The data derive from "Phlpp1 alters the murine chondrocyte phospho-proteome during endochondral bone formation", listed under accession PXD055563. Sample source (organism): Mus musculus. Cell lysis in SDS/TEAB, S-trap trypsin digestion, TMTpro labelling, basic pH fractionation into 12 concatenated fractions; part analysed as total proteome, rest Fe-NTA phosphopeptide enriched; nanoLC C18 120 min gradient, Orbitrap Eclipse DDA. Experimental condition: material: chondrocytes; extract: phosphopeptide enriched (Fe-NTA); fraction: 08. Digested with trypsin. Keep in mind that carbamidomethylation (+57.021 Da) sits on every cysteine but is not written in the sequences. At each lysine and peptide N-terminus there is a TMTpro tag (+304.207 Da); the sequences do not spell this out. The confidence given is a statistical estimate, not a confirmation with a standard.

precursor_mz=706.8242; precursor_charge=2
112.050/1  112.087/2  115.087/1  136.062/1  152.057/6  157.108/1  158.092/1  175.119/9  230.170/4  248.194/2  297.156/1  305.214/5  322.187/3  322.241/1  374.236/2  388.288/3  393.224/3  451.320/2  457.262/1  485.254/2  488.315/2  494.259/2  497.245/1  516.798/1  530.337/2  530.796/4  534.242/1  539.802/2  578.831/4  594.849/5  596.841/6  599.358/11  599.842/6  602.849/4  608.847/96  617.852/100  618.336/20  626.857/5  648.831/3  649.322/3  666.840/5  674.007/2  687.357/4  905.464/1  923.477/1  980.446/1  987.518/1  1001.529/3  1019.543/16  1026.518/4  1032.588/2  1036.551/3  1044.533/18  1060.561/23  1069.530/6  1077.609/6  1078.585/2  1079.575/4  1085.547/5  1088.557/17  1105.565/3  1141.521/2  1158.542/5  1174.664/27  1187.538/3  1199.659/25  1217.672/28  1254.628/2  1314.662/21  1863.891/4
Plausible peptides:
* S(ph)RS(ph)PQAFR: 0.90
Elemental formula: C48[13C]7H92N16[15N]2O21P2
Explained intensity: 9%
Bonds covered: 4 of 7
Protein match: E3 ubiquitin-protein ligase RBBP6 (Rbbp6, P97868)
Position in protein: 771-778
Protein's organism: Mus musculus
Observed mass: 1411.634 Da
Order not shown by the fragments: S1-S3, P4-Q5
Peak assignments: 112.087 -> immonium R-NH3; 157.108 -> y1-H2O; 158.092 -> y1-NH3; 175.119 -> y1; 305.214 -> cleaved tag; 322.187 -> y2; 393.224 -> y3; 497.245 -> b6-H3PO4++; 530.337 -> b2-H3PO4; 618.336 -> y5; 687.357 -> y6-H3PO4